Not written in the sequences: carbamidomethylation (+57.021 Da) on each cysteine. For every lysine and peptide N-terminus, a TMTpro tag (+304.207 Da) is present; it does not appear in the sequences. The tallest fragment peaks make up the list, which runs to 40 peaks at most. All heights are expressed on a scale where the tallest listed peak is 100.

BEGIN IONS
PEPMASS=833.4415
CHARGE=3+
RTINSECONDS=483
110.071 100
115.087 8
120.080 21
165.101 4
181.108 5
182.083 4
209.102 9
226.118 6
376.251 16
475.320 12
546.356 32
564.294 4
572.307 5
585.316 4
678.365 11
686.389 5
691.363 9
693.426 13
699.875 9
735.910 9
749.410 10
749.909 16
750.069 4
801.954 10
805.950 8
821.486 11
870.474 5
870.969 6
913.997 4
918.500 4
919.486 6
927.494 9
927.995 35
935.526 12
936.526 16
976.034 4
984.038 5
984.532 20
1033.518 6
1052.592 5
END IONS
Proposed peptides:
  AVAFQNPQTHVIENLHAAAY, 0.99
Modified residues: only the fixed ones; Formula: C107[13C]7H173N29[15N]2O32; Calculated mass: 2497.3038 Da; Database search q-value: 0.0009; Neutral mass: 2497.303 Da; Specificity: one end was not made by the enzyme
What each peak is:
110.071	H immonium
120.080	F immonium
181.108	HA-CO internal
182.083	y1
209.102	HA internal
226.118	PQ internal
376.251	b1
475.320	b2
546.356	b3
691.363	b10-NH3++
693.426	b4
699.875	b10++
749.410	b11++
749.909	b11++ iso1
805.950	b12++
821.486	b5
870.474	b13++
870.969	b13++ iso1
918.500	b6-NH3
927.494	b14++
935.526	b6
984.038	b15++

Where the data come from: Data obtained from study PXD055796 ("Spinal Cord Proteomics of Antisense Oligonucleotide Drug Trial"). In terms of species, the sample is from Homo sapiens. Digestion was done with trypsin. Run on Orbitrap Astral, fragmented with HCD.